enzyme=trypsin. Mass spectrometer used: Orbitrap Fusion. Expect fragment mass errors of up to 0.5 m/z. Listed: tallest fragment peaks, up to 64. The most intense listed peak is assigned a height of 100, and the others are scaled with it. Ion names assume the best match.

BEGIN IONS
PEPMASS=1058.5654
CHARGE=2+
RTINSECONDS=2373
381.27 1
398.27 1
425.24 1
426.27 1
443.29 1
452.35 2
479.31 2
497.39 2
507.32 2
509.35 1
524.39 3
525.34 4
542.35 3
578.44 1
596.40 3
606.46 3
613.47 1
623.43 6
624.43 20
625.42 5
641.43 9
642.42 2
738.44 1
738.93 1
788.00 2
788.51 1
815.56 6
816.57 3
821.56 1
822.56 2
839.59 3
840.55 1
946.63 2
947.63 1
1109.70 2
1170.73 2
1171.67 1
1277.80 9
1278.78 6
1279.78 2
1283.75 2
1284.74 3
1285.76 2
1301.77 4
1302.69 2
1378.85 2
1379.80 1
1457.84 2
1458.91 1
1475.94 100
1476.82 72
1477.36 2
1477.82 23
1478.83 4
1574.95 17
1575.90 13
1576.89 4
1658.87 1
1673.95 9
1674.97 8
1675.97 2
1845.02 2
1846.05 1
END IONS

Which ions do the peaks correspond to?
815.56 (y7), 946.63 (y8), 1109.70 (y9), 1277.80 (y11), 1475.94 (y13), 1574.95 (y14), 788.00 (y14++), 1673.95 (y15), 542.35 (b6), 641.43 (b7), 839.59 (b9), 1170.73 (b12), 1301.77 (b13), 1845.02 (b18), 1457.84 (y13-H2O), 524.39 (b6-H2O), 525.34 (b6-NH3), 623.43 (b7-H2O), 624.43 (b7-NH3), 821.56 (b9-H2O), 822.56 (b9-NH3), 1283.75 (b13-H2O), 1284.74 (b13-NH3), 625.42 (b7-NH3 13C), 642.42 (b7 13C), 816.57 (y7 13C), 840.55 (b9 13C), 947.63 (y8 13C), 1171.67 (b12 13C), 1278.78 (y11 13C), 1285.76 (b13-NH3 13C), 1302.69 (b13 13C), 1476.82 (y13 13C), 1575.90 (y14 13C), 1674.97 (y15 13C), 1846.05 (b18 13C)

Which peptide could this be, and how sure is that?
AGNSIVVPTPAYMPFLSVPR [99%]

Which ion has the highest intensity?
The signal at m/z 1475.94 is annotated y13: the last 13 residues (PTPAYMPFLSVPR), charge 1+.